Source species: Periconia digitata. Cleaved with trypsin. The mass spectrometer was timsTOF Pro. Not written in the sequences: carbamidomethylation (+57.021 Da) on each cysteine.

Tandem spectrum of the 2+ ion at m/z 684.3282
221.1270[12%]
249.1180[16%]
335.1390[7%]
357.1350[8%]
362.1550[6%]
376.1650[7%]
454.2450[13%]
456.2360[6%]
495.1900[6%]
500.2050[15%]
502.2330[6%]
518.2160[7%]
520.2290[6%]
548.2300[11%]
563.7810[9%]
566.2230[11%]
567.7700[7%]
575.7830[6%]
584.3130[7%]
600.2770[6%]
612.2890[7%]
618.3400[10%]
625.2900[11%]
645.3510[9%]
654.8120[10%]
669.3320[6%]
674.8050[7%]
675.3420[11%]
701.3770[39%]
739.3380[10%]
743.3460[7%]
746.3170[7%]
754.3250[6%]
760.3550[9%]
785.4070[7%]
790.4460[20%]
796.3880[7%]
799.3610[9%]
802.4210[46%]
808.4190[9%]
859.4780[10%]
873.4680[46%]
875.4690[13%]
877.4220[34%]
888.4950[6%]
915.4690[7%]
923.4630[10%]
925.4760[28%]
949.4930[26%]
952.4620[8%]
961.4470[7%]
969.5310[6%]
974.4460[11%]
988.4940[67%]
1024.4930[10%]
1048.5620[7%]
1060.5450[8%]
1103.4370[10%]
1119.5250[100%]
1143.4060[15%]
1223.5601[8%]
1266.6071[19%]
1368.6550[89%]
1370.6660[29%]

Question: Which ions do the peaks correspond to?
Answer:
701.3770: y(6)
802.4210: y(7) +T
873.4680: y(8) +A
988.4940: y(9) +D
1119.5250: y(10) +M
1266.6071: y(11) +F
495.1900: b(4)
566.2230: b(5) +A
785.4070: y(7)-NH3
625.2900: y(11)-NH3++
362.1550: b(3)-H2O
746.3170: b(7)-H2O
974.4460: b(9)-NH3
221.1270: a(2)

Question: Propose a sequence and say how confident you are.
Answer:
  TFMDATPNLETK: 99%

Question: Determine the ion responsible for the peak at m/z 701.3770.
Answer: Ion: y(6). m/z: 701.3770. Corresponds to the last 6 residues (PNLETK), charge 1+.

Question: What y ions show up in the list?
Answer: y6, y7, y8, y9, y10 and y11.